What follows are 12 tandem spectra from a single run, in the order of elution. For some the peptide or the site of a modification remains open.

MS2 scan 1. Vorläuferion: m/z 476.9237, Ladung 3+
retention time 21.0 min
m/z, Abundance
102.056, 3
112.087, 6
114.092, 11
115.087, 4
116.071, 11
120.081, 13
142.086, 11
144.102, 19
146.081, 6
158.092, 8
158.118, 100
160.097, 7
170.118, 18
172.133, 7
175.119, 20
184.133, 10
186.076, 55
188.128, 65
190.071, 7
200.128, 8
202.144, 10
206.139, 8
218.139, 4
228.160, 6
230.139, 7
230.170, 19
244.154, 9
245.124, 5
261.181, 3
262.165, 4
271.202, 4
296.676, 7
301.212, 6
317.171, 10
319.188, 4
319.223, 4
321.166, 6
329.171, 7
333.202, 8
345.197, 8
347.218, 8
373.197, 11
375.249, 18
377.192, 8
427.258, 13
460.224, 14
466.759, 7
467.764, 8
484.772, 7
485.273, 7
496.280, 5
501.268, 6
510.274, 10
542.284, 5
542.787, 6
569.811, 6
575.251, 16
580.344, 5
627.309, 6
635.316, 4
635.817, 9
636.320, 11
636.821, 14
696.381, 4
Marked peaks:
mz,ion
175.119,y1 +R
427.258,y5^2
484.772,y6^2 +D
542.284,y7^2 +D
345.197,b1 +[TMT6plex]-D
460.224,b2 +D
575.251,b3 +D
466.759,b4^2 +K[TMT6plex]
510.274,b5^2 +S
158.092,y1-NH3
245.124,y2-NH3
501.268,b5-H2O^2
112.087,imm(R-NH3)
120.081,imm(F)
230.170,cleaved tag
485.273,y6^2 isotope
542.787,y7^2 isotope
Proposed peptide: [TMT6plex]-DDDK[TMT6plex]SFSR selected as M+1 (prob. 99%)
Modifications: a TMT 6/10/11-plex tag on the N-terminus and a TMT 6/10/11-plex tag on K4
Bonds covered: 6 of 7
Order not shown by the fragments: F6-S7

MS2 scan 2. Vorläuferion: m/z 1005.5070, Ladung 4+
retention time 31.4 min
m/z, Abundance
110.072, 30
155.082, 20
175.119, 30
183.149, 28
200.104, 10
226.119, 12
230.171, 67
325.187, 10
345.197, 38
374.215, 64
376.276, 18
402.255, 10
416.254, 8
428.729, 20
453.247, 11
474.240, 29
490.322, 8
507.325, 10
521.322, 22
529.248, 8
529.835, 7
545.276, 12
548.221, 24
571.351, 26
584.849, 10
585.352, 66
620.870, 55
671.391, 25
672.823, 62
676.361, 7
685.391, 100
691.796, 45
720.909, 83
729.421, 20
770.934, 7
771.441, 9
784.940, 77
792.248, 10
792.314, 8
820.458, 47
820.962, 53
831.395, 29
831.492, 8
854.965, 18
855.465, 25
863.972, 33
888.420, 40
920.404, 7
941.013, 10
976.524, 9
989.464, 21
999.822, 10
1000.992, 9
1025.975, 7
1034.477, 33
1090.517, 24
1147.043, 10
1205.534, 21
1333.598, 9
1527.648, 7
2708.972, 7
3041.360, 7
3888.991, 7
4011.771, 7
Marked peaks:
mz,ion
175.119,y1 +R
374.215,y3 +AQ
831.395,y8
888.420,y9 +G
989.464,y10 +T
1090.517,y11 +T
1205.534,y12 +D
1333.598,y13 +Q
345.197,b1 +[TMT6plex]-D
474.240,b2 +E
831.492,b3 +K[TMT6plex]
416.254,b3^2
521.322,b5^2 +PI
585.352,b6^2 +Q
620.870,b7^2 +A
685.391,b8^2 +E
720.909,b9^2 +A
784.940,b10^2 +Q
820.458,b11^2 +A
863.972,b12^2 +S
941.013,b14^2 +PG
976.524,b15^2 +A
920.404,y18-NH3^2
854.965,b12-H2O^2
855.465,b12-NH3^2
1000.992,precursor-NH3^4
155.082,int(PG)
200.104,int(QA)
226.119,int(PGA)
325.187,int(PIN)
453.247,int(PINQ)
110.072,imm(H)
230.171,cleaved tag
820.962,b11^2 isotope
Proposed peptide: [TMT6plex]-DEK[TMT6plex]PIQAEAQASPGAPINQSGHQDTTGPGSTDAQR selected as M+1 (prob. 75%) / [TMT6plex]-DEK[TMT6plex]PIQAEAQASPGAPIN[Deamidated]QSGHQDTTGPGSTDAQR (prob. 20%)
Either deamidation, or the instrument picked a heavier isotope.

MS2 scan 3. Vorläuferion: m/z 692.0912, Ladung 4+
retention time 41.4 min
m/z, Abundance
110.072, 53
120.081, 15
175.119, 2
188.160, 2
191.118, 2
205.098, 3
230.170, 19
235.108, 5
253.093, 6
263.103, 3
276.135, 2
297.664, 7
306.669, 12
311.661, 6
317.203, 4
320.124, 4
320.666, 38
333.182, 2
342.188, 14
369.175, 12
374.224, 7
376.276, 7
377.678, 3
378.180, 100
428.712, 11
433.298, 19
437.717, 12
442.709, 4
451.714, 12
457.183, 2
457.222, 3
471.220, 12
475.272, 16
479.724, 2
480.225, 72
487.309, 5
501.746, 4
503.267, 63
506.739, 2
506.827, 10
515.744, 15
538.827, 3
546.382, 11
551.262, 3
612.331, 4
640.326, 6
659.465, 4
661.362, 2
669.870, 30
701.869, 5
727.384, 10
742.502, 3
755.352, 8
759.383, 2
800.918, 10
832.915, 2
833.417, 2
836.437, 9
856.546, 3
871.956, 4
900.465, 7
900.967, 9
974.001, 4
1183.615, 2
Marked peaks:
mz,ion
376.276,y1 +K[TMT6plex]
433.298,y2 +G
546.382,y3 +L
659.465,y4 +I
538.827,y7^2 +RNM[Oxidation]
701.869,y11^2
759.383,y12^2 +D
832.915,y13^2 +F
317.203,b1 +[TMT6plex]-S
374.224,b2 +G
503.267,b3 +E
640.326,b4 +H
320.666,b4^2
755.352,b5 +D
378.180,b5^2
451.714,b6^2 +F
480.225,b7^2 +G
515.744,b8^2 +A
551.262,b9^2 +A
742.502,y5-CH4SO
856.546,y6-CH4SO
506.827,y7-CH4SO^2
669.870,y11-CH4SO^2
727.384,y12-CH4SO^2
800.918,y13-CH4SO^2
311.661,b4-H2O^2
369.175,b5-H2O^2
442.709,b6-H2O^2
471.220,b7-H2O^2
506.739,b8-H2O^2
475.272,a3
612.331,a4
205.098,int(FG)
235.108,int(DF-CO)
253.093,int(HD)
263.103,int(DF)
276.135,int(FGA)
320.124,int(DFG)
457.183,int(HDFG)
110.072,imm(H)
120.081,imm(F)
230.170,cleaved tag
833.417,y13^2 isotope
Proposed peptide: [TMT6plex]-SGEHDFGAAFDGD[Dehydrated]GDRNM[Oxidation]ILGK[TMT6plex] (prob. 40%) / [TMT6plex]-SGEHDFGAAFDGDGD[Dehydrated]RNM[Oxidation]ILGK[TMT6plex] (prob. 40%)
The site of the modification is ambiguous.

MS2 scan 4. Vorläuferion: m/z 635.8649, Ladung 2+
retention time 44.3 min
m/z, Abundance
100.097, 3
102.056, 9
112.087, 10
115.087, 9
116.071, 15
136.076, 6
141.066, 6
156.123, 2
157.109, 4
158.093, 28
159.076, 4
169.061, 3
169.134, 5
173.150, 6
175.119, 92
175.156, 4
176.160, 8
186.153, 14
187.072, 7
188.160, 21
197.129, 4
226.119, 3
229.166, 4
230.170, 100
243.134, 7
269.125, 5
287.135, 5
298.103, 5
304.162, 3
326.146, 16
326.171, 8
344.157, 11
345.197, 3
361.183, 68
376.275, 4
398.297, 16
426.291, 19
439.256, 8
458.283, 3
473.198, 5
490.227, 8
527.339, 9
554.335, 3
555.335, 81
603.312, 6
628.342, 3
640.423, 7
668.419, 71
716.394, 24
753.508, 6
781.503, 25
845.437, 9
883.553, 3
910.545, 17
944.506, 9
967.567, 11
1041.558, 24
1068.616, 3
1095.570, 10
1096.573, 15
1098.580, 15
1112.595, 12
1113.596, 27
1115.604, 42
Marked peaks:
mz,ion
175.119,y1 +R
304.162,y2 +E
361.183,y3 +G
490.227,y4 +E
603.312,y5 +I
716.394,y6 +L
845.437,y7 +E
944.506,y8 +V
426.291,b2 +[TMT6plex]-PV
555.335,b3 +E
668.419,b4 +L
781.503,b5 +I
910.545,b6 +E
967.567,b7 +G
157.109,y1-H2O
158.093,y1-NH3
287.135,y2-NH3
344.157,y3-NH3
473.198,y4-NH3
398.297,a2
527.339,a3
640.423,a4
753.508,a5
159.076,int(EG-CO)
169.061,int(EG-H2O)
187.072,int(EG)
243.134,int(EL)
102.056,imm(E)
112.087,imm(R-NH3)
230.170,cleaved tag
Proposed peptide: [TMT6plex]-PVELIEGER (prob. 99%)
Modifications: a TMT 6/10/11-plex tag on the N-terminus
Bonds covered: 8 of 8
Order not shown by the fragments: none

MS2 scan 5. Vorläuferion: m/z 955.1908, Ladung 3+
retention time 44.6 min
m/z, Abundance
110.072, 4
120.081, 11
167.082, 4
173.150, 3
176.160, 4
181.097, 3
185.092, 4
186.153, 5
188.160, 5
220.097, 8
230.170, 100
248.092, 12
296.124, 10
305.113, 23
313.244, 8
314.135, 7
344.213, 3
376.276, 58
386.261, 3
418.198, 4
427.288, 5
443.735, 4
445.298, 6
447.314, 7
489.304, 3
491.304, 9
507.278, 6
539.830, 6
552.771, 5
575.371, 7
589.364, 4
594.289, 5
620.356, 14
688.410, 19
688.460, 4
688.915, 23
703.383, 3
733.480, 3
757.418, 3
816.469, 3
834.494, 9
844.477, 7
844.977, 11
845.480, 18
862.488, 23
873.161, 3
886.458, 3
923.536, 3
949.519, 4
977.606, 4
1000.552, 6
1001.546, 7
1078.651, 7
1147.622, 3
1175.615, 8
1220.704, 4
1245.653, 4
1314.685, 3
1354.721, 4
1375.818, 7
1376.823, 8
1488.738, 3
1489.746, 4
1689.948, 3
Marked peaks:
mz,ion
376.276,y1 +K[TMT6plex]
491.304,y2 +D
977.606,y4 +K[TMT6plex]E
489.304,y4^2
1078.651,y5 +T
539.830,y5^2
589.364,y6^2 +V
1375.818,y8 +PT
688.410,y8^2
844.977,y11^2 +PSE
1001.546,y14^2 +PSE
862.488,b5
1175.615,b8 +PSE
1488.738,b11 +PSE
844.477,b5-H2O
834.494,a5
1147.622,a8
949.519,precursor-NH3^3
296.124,int(PSE-H2O)
314.135,int(PSE)
703.383,int(TK[TMT6plex]ED)
120.081,imm(F)
230.170,cleaved tag
688.915,y8^2 isotope
845.480,y11^2 isotope
1376.823,y8 isotope
1489.746,b11 isotope
Proposed peptide: [TMT6plex]-FGLSK[Succinyl]PSEPSEPTVTK[TMT6plex]EDK[TMT6plex] (prob. 90%)
Modifications: a TMT 6/10/11-plex tag on the N-terminus, succinylation on K5, a TMT 6/10/11-plex tag on K16 and a TMT 6/10/11-plex tag on K19
Bonds covered: 8 of 18
Order not shown by the fragments: F1-K5, P6-E8, P9-E11, P12-T13, K16-E17

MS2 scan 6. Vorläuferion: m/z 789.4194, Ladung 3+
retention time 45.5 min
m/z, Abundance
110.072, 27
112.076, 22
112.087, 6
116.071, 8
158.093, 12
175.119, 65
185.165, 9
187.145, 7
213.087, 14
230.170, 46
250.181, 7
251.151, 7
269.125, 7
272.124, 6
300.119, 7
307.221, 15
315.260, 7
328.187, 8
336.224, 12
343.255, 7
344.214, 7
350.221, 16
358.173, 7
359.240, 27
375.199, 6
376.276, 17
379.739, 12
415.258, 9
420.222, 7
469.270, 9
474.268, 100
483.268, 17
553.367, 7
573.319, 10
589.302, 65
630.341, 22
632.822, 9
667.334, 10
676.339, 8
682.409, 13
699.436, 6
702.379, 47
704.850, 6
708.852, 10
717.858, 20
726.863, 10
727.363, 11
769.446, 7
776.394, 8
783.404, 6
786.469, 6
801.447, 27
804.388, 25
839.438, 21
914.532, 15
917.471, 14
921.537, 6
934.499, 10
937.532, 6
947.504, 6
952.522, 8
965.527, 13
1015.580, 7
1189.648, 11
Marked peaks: no assignments
Proposed peptide: no peptide assigned

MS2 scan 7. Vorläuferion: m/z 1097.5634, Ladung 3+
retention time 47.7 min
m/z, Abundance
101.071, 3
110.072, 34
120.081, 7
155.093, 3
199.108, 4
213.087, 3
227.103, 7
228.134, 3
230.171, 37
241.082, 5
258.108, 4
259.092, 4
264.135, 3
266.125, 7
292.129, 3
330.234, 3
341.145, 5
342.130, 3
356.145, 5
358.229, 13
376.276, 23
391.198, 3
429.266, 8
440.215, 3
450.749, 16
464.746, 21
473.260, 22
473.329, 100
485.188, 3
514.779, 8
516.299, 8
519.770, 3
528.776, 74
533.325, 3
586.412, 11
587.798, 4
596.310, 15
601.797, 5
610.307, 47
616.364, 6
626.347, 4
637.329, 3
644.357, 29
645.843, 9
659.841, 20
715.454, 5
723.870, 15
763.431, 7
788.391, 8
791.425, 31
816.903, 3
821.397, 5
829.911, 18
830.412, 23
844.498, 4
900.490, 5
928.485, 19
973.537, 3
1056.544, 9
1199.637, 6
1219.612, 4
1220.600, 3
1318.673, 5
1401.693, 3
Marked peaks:
mz,ion
376.276,y1 +K[TMT6plex]
473.329,y2 +P
586.412,y3 +L
715.454,y4 +E
844.498,y5 +E
973.537,y6 +E
1199.637,y8 +PE
1401.693,y10 +DS
358.229,b1 +[TMT6plex]-Q
429.266,b2 +A
516.299,b3 +S
644.357,b4 +Q
791.425,b5 +F
928.485,b6 +H
464.746,b6^2
1056.544,b7 +Q
528.776,b7^2
1219.612,b8 +Y
610.307,b8^2
1318.673,b9 +V
659.841,b9^2
723.870,b10^2 +Q
788.391,b11^2 +E
626.347,b4-H2O
519.770,b7-H2O^2
601.797,b8-NH3^2
829.911,b12-H2O^2
330.234,a1
616.364,a4
763.431,a5
900.490,a6
199.108,int(PE-CO)
227.103,int(PE)
228.134,int(VQ)
241.082,int(EE-H2O)
258.108,int(QE)
259.092,int(EE)
264.135,int(QY-CO)
266.125,int(HQ)
292.129,int(QY)
356.145,int(PEE)
391.198,int(QYV)
485.188,int(PEEE)
101.071,imm(Q)
110.072,imm(H)
120.081,imm(F)
230.171,cleaved tag
830.412,b12-H2O^2 isotope
Proposed peptide: [TMT6plex]-QASQFHQYVQETVIDSPEEEELPK[TMT6plex] selected as M+1 (prob. 99%)
Modifications: a TMT 6/10/11-plex tag on the N-terminus and a TMT 6/10/11-plex tag on K24
Bonds covered: 19 of 23
Order not shown by the fragments: T12-I14, D15-S16, P17-E18

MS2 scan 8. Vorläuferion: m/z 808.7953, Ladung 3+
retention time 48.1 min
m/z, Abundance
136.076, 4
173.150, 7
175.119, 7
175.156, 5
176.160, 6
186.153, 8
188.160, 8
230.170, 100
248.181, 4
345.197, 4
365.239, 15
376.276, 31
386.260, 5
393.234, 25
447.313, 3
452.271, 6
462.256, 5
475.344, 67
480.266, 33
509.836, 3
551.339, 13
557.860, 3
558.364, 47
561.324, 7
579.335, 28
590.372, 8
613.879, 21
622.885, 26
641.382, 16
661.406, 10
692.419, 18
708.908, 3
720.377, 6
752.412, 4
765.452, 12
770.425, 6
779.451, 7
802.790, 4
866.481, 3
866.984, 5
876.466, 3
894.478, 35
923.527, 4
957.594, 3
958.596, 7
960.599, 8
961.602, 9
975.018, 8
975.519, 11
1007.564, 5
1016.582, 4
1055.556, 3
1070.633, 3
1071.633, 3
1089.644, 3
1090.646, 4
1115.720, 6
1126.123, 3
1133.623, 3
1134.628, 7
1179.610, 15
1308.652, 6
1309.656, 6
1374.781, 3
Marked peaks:
mz,ion
376.276,y1 +K[TMT6plex]
475.344,y2 +V
590.372,y3 +D
661.406,y4 +A
509.836,y5^2 +K[TMT6plex]
1115.720,y6 +P
558.364,y6^2
622.885,y7^2 +E
708.908,y9^2 +GD
765.452,y10^2 +L
866.481,y12^2 +SD
393.234,b1 +[TMT6plex]-Y
480.266,b2 +S
579.335,b3 +V
692.419,b4 +L
779.451,b5 +S
894.478,b6 +D
1007.564,b7 +L
1179.610,b9 +GD
1308.652,b10 +E
975.018,b14^2
613.879,y7-H2O^2
462.256,b2-H2O
561.324,b3-H2O
876.466,b6-H2O
365.239,a1
452.271,a2
551.339,a3
802.790,precursor-NH3^3
641.382,int(PK[TMT6plex]AD)
136.076,imm(Y)
230.170,cleaved tag
866.984,y12^2 isotope
975.519,b14^2 isotope
1309.656,b10 isotope
Proposed peptide: [TMT6plex]-YSVLSDLGDEPK[TMT6plex]ADVK[TMT6plex] selected as M+1 (prob. 99%)
Modifications: a TMT 6/10/11-plex tag on the N-terminus, a TMT 6/10/11-plex tag on K12 and a TMT 6/10/11-plex tag on K16
Bonds covered: 14 of 15
Order not shown by the fragments: G8-D9

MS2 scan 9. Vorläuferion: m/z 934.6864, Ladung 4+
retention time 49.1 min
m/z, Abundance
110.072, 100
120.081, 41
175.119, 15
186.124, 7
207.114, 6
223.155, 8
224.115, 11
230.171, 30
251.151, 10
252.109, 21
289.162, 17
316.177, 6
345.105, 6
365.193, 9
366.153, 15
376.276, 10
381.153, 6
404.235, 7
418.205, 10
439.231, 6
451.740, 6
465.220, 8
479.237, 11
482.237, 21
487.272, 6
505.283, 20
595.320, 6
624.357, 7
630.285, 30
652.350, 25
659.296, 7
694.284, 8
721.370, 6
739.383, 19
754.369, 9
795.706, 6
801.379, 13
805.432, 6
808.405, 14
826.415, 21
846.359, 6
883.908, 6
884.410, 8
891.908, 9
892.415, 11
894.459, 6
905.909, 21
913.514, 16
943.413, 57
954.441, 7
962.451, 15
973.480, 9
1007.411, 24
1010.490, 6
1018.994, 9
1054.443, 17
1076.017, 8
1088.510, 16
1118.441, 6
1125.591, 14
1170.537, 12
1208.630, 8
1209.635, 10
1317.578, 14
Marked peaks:
mz,ion
175.119,y1 +R
289.162,y2 +N
418.205,y3 +E
694.284,y5 +M[Oxidation]E
1007.411,y8 +PTD
404.235,b2 +[TMT6plex]-SS
505.283,b3 +T
652.350,b4 +F
739.383,b5 +S
826.415,b6 +S
973.480,b7 +F
1088.510,b8 +D
1317.578,b10 +ND
905.909,b14^2
962.451,b15^2 +L
1018.994,b16^2 +I
1076.017,b18^2 +GG
801.379,b20^3 +HN
630.285,y5-CH4SO
846.359,y7-CH4SO
943.413,y8-CH4SO
1118.441,y9-NH3
1170.537,y10-CH4SO
487.272,b3-H2O
721.370,b5-H2O
808.405,b6-H2O
624.357,a4
223.155,int(HL-CO)
224.115,int(NH-CO)
251.151,int(HL)
252.109,int(NH)
345.105,int(DND)
365.193,int(NHL)
366.153,int(GGHN)
381.153,int(ENH)
110.072,imm(H)
120.081,imm(F)
230.171,cleaved tag
Proposed peptide: [TMT6plex]-SSTFSSFDNDIENHLIGGHNVVQPTDM[Oxidation]EENR selected as M+1 (prob. 95%)
Modifications: a TMT 6/10/11-plex tag on the N-terminus and oxidation on M27
Bonds covered: 18 of 30
Order not shown by the fragments: S1-S2, N9-D10, I11-H14, H19-N20, V21-Q23, P24-D26, M27-E28

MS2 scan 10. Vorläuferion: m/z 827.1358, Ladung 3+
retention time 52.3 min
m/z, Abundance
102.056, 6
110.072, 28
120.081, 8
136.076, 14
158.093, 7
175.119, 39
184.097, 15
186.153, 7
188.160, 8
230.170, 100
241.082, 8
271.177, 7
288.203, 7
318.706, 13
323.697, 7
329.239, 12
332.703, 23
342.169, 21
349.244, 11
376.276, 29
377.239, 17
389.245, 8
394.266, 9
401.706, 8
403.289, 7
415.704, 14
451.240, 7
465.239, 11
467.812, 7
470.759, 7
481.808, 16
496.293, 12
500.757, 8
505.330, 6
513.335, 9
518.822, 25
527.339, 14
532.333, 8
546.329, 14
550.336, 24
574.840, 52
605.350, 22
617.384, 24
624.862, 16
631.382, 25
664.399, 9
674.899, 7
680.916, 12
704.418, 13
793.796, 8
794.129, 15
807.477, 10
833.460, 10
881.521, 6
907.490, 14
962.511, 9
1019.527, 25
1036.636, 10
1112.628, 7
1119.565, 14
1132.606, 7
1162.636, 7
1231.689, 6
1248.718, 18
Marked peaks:
mz,ion
175.119,y1 +R
288.203,y2 +L
550.336,y4 +YV
907.490,y6 +K[Succinyl]E
1119.565,y8 +PD
377.239,b1 +[TMT6plex]-F
481.808,b4^2 +K[TMT6plex]VE
546.329,b5^2 +E
574.840,b6^2 +G
631.382,b7^2 +I
680.916,b8^2 +V
158.093,y1-NH3
271.177,y2-NH3
349.244,a1
102.056,imm(E)
120.081,imm(F)
136.076,imm(Y)
230.170,cleaved tag
Proposed peptide: [TMT6plex]-FK[TMT6plex]VEEGIVPDK[Succinyl]EYVLR (prob. 90%)
Modifications: a TMT 6/10/11-plex tag on the N-terminus, a TMT 6/10/11-plex tag on K2 and succinylation on K11
Bonds covered: 10 of 15
Order not shown by the fragments: K2-E4, P9-D10, K11-E12, Y13-V14

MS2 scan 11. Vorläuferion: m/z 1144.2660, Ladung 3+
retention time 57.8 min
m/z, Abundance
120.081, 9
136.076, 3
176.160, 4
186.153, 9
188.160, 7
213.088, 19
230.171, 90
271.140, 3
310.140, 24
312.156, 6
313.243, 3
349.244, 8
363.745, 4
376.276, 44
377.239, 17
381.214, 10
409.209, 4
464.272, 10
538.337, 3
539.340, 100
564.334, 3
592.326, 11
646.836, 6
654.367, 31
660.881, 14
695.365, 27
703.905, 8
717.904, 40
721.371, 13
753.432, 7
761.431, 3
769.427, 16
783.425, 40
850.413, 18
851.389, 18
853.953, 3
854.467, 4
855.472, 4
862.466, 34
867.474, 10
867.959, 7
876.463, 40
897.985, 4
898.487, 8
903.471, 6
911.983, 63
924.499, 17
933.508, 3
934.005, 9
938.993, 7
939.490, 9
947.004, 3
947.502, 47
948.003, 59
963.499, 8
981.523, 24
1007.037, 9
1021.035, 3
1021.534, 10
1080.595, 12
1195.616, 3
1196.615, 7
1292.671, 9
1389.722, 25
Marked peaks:
mz,ion
376.276,y1 +K[TMT6plex]
539.340,y2 +Y
654.367,y3 +D
753.432,y4 +V
867.474,y5 +N
924.499,y6 +G
981.523,y7 +G
1080.595,y8 +V
1195.616,y9 +D
1292.671,y10 +P
646.836,y10^2
1389.722,y11 +P
695.365,y11^2
377.239,b1 +[TMT6plex]-F
464.272,b2 +S
592.326,b3 +Q
721.371,b4 +E
850.413,b5 +E
963.499,b6 +I
660.881,b7^2 +K[TMT6plex]
717.904,b8^2 +N
783.425,b9^2 +M
876.463,b10^2 +W
911.983,b11^2 +A
947.502,b12^2 +A
1021.035,b13^2 +F
903.471,b11-NH3^2
938.993,b12-NH3^2
349.244,a1
564.334,a3
213.088,int(PD)
271.140,int(GNV)
310.140,int(PPD)
312.156,int(PDV)
409.209,int(PPDV)
120.081,imm(F)
136.076,imm(Y)
230.171,cleaved tag
939.490,b12-NH3^2 isotope
948.003,b12^2 isotope
1021.534,b13^2 isotope
1196.615,y9 isotope
Proposed peptide: [TMT6plex]-FSQEEIK[TMT6plex]NMWAAFPPDVGGNVDYK[TMT6plex] selected as M+1 (prob. 99%)
Modifications: a TMT 6/10/11-plex tag on the N-terminus, a TMT 6/10/11-plex tag on K7 and a TMT 6/10/11-plex tag on K24
Bonds covered: 23 of 23
Order not shown by the fragments: none

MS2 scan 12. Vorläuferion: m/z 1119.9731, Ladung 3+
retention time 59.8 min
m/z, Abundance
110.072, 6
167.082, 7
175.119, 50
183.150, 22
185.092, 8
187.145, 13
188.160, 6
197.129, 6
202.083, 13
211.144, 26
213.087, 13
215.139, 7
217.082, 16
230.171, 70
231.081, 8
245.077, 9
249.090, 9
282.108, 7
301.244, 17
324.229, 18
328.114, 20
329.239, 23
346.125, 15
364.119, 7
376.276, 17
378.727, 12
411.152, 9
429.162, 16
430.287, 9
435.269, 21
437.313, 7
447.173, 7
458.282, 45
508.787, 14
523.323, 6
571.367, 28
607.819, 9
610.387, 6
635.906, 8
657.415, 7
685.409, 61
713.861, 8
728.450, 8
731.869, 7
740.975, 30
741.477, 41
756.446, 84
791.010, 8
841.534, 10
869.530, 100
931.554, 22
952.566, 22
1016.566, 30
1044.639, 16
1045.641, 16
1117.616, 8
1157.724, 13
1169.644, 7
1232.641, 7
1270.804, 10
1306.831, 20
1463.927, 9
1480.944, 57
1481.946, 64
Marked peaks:
mz,ion
175.119,y1 +R
931.554,y6
1044.639,y7 +L
1157.724,y8 +I
1270.804,y9 +L
635.906,y9^2
1480.944,y11 +PI
740.975,y11^2
329.239,b1 +[TMT6plex]-V
458.282,b2 +E
571.367,b3 +L
685.409,b4 +N
756.446,b5 +A
869.530,b6 +L
1016.566,b7 +M[Oxidation]
1117.616,b8 +T
1232.641,b9 +D
1463.927,y11-NH3
952.566,b7-CH4SO
301.244,a1
430.287,a2
657.415,a4
728.450,a5
841.534,a6
183.150,int(PI-CO)
187.145,int(TI-CO)
197.129,int(VP)
202.083,int(SN)
211.144,int(PI)
215.139,int(TI)
217.082,int(TD)
231.081,int(M[Oxidation]T-H2O)
245.077,int(DE)
249.090,int(M[Oxidation]T)
324.229,int(PIL)
328.114,int(TDE-H2O)
346.125,int(TDE)
364.119,int(M[Oxidation]TD)
437.313,int(PILI)
447.173,int(TDET)
230.171,cleaved tag
741.477,y11^2 isotope
1045.641,y7 isotope
1481.946,y11 isotope
Proposed peptide: [TMT6plex]-VELNALM[Oxidation]TDETISNVPILILGNK[TMT6plex]IDR selected as M+2 (prob. 98%)
Modifications: a TMT 6/10/11-plex tag on the N-terminus, oxidation on M7 and a TMT 6/10/11-plex tag on K23
Bonds covered: 15 of 25
Order not shown by the fragments: E10-V15, P16-I17, G21-D25

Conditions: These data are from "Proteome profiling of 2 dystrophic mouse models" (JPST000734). Sample organism: Mus musculus. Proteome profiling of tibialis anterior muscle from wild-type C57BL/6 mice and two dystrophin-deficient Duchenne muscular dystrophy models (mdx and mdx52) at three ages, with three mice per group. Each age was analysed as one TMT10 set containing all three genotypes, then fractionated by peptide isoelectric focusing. Recorded for this sample: strain: C57BL/6 background; material: tibialis anterior muscle; health: mixed: healthy and Duchenne muscular dystrophy models; time: 16 weeks of age; multiplexed genotypes: wild type, mdx, mdx52 (3 mice each); fraction: IEF fraction 35. Digestion: trypsin. How were the spectra acquired? On Q Exactive, using HCD.